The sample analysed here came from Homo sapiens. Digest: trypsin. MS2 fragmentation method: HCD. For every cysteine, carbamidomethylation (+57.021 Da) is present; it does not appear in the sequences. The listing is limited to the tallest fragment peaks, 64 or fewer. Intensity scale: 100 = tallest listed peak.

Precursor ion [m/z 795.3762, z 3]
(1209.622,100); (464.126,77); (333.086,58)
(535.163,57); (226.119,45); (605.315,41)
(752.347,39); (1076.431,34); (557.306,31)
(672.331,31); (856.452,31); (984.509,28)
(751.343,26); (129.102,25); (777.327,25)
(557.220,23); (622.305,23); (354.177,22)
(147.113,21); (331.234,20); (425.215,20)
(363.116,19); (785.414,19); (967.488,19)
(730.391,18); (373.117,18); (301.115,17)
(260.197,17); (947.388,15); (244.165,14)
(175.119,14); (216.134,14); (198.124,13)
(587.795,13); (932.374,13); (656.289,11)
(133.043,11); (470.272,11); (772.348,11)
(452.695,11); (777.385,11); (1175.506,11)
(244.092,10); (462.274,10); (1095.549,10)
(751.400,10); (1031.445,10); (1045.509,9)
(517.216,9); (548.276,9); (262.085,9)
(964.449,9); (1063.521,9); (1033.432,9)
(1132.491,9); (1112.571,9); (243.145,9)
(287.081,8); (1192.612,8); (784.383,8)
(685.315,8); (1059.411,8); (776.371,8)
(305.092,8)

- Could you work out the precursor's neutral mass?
  Take the m/z, subtract 1.00728, multiply what remains by 3, and you get 2383.107 Da.

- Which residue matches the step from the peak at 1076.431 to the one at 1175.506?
  A residue mass of 99.068, that of valine (V), matches the observed gap of 99.075.

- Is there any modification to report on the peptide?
  Yes. Modification entry: carbamylation on the N-terminus.

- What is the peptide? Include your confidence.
  (+43.01)-TCSKPSENEVPQQAIDSHSVK
Confidence in the match: 0.99

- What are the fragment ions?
  y1-H2O at 129.102, C(cam) immonium at 133.043, y1 at 147.113, b2-H2O at 287.081, b2 at 305.092, int. PQQ at 354.177, int. PQQA at 425.215, y4 at 470.272, y10-NH3²⁺ at 548.276, int. PSENE at 557.220, y5 at 557.306, y11²⁺ at 605.315, int. PSENEV at 656.289, y6 at 672.331, y7 at 785.414, y8 at 856.452, b8 at 947.388, y9-NH3 at 967.488, y9 at 984.509, b9-NH3 at 1059.411, b9 at 1076.431, y10-NH3 at 1095.549, y10 at 1112.571, b10 at 1175.506, y11 at 1209.622

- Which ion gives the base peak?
  The peak at m/z 1209.622 is the ion y11, which here means the last 11 residues (PQQAIDSHSVK), charge 1+.

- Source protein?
  Transforming acidic coiled-coil-containing protein 1 (TACC1, O75410), residues 113 to 133.